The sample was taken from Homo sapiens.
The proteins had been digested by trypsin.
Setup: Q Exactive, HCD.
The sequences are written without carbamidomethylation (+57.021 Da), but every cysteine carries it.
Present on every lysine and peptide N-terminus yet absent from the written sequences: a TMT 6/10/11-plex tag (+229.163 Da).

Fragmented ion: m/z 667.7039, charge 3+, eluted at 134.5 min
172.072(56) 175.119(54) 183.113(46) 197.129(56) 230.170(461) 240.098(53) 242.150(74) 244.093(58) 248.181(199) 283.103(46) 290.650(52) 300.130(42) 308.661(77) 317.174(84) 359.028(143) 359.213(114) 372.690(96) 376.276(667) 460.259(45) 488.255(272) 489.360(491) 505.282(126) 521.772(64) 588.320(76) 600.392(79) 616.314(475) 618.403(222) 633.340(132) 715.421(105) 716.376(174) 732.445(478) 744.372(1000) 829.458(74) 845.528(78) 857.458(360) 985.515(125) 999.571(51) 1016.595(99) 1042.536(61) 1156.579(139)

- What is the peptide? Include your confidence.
  EEQQLQGNINELK [0.99]

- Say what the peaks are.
  int. GN = 172.07, tag ion = 230.17, int. QL = 242.15, int. NE = 244.09, int. QGN = 300.13, b1 = 359.21, y1 = 376.28, a2 = 460.26, b2 = 488.26, y2 = 489.36, a3 = 588.32, y3-H2O = 600.39, b3 = 616.31, y3 = 618.40, y4-NH3 = 715.42, a4 = 716.38, y4 = 732.45, b4 = 744.37, a5 = 829.46, y5 = 845.53, b5 = 857.46, b6 = 985.52, y7-NH3 = 999.57, y7 = 1016.60, b7 = 1042.54, b8 = 1156.58

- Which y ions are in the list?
  y1, y2, y3, y4, y5 and y7.

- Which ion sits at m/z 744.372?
  Peak m/z 744.372 -> b4: the first 4 residues (EEQQ), charge 1+.

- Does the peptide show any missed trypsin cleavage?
  There are none.